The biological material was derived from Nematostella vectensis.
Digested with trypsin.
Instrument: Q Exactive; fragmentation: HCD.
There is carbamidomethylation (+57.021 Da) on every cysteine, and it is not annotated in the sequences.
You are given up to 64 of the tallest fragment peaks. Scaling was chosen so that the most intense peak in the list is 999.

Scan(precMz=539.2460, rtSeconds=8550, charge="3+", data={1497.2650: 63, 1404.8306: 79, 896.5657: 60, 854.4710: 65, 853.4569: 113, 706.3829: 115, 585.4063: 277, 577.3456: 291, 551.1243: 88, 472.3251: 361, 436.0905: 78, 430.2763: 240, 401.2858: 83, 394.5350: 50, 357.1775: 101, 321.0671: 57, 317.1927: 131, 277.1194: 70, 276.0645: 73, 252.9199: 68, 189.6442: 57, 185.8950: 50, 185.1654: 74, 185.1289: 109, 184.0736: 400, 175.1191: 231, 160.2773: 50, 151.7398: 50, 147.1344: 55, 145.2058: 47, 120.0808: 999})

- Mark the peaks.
  175.1191 (y1 +R), 317.1927 (y3 +AA), 430.2763 (y4 +L), 577.3456 (y5 +F), 706.3829 (y6 +E), 853.4569 (y7 +F), 276.0645 (b2 +DC), 436.0905 (b3 +C), 551.1243 (b4 +D), 185.1289 (int LA), 277.1194 (int FE), 321.0671 (int CC), 120.0808 (imm. F)

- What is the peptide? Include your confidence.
  DCCDLVFEFLAAR
How sure: 0.99

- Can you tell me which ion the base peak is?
  Identity of m/z 120.0808: imm. F - the immonium ion of phenylalanine.

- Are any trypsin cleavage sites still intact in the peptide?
  No missed cleavages.